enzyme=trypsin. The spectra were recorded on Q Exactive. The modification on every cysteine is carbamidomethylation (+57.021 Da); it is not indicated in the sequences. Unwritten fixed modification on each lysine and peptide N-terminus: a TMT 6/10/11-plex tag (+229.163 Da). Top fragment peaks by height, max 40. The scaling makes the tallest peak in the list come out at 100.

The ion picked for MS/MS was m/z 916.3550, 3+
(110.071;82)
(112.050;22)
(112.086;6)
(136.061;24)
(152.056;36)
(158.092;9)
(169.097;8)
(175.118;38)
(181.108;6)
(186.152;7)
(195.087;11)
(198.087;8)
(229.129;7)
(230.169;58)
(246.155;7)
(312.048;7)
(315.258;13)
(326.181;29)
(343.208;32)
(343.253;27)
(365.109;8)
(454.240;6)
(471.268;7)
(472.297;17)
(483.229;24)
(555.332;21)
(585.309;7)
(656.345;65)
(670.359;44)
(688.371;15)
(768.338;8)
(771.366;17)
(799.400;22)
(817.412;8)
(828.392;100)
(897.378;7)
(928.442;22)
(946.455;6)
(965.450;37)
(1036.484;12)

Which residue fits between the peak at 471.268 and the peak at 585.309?
Gap of 114.041 observed, consistent with residue mass 114.043 for asparagine (N).

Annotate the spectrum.
175.118 y(1), 246.155 y(2), 343.208 y(3), 471.268 y(4), 585.309 y(5), 656.345 y(6), 771.366 y(7), 828.392 y(8), 965.450 y(9), 483.229 y(9)++, 1036.484 y(10), 343.253 b(1), 472.297 b(2), 768.338 b(4), 897.378 b(5), 158.092 y(1)-NH3, 229.129 y(2)-NH3, 326.181 y(3)-NH3, 454.240 y(4)-NH3, 555.332 b(3)-H3PO4, 670.359 b(4)-H3PO4, 799.400 b(5)-H3PO4, 928.442 b(6)-H3PO4, 315.258 a(1), 169.097 internal PA, 195.087 internal HG, 110.071 H immonium, 112.086 R-NH3 immonium, 230.169 tag ion

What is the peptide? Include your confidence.
1) IET(ph)DEEES(ph)CDNAHGDANQPAR (near certain, 99%)

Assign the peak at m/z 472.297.
m/z 472.297: b(2), the first 2 residues (IE), charge 1+.

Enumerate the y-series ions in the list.
y1, y2, y3, y4, y5, y6, y7, y8, y9 and y10.

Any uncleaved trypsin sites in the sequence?
Missed sites: 0.

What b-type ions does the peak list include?
b1, b2, b4 and b5.